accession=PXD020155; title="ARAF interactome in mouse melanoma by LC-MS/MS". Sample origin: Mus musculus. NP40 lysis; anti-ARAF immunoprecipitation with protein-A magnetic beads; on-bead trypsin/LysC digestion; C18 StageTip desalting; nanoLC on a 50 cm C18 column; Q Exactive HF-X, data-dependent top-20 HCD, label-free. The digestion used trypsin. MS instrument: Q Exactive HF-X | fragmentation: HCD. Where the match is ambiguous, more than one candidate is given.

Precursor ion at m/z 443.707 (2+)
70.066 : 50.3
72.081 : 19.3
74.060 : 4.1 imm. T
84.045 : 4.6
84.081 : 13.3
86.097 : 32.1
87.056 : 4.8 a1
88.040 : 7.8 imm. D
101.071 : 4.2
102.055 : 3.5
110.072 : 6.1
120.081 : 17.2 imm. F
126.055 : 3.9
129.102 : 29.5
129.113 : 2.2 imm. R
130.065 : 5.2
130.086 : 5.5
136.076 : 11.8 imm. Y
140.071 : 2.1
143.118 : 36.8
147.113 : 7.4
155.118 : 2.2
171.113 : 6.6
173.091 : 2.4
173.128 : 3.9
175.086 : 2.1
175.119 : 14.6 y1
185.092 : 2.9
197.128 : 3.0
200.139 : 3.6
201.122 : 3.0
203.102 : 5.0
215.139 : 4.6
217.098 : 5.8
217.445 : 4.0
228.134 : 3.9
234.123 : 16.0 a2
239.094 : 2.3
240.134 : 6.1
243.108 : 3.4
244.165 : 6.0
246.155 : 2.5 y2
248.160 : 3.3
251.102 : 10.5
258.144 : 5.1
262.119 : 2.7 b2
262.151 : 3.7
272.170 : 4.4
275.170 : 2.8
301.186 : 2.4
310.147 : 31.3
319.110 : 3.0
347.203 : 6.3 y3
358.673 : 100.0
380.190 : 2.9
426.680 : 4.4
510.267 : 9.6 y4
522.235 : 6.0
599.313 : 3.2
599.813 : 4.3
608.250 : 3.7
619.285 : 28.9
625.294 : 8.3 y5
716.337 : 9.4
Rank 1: NFDYTAR, probability 0.90
Calculated mass: 885.3981 Da
Bonds covered: 5 of 6
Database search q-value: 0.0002
Source protein: ATP-dependent RNA helicase DHX29 (Dhx29, Q6PGC1)
Observed mass: 885.399 Da